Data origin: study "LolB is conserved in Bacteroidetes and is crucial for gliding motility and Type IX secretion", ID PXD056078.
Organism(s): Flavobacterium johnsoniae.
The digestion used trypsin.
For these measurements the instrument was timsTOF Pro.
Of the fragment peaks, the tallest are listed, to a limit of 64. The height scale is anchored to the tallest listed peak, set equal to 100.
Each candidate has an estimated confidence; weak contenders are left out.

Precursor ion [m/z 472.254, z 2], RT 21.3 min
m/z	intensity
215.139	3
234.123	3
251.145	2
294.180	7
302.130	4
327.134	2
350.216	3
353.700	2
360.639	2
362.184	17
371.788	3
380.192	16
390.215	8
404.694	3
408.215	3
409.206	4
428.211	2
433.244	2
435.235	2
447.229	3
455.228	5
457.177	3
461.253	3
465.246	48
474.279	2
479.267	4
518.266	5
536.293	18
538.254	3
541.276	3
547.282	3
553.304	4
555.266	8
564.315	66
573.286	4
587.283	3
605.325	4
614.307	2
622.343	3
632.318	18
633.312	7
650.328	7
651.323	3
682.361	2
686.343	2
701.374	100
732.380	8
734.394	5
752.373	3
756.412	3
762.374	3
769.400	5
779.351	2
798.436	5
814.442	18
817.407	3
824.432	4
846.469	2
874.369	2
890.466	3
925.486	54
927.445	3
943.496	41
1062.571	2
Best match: ELHVGNFK (almost certain, 99%)
Molecular formula: C43H66N12O12 | Monoisotopic mass: 942.4923 Da | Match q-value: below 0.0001 | Order not shown by the fragments: F7-K8
Assigned peaks: a2 at 215.139, y2 at 294.180, b3-H2O at 362.184, b3 at 380.192, y3-H2O at 390.215, b4-H2O at 461.253, y4 at 465.246, b4 at 479.267, b5-H2O at 518.266, b5 at 536.293, y5-NH3 at 547.282, y5 at 564.315, b6-H2O at 632.318, b6 at 650.328, y6 at 701.374, y7 at 814.442, parent at 943.496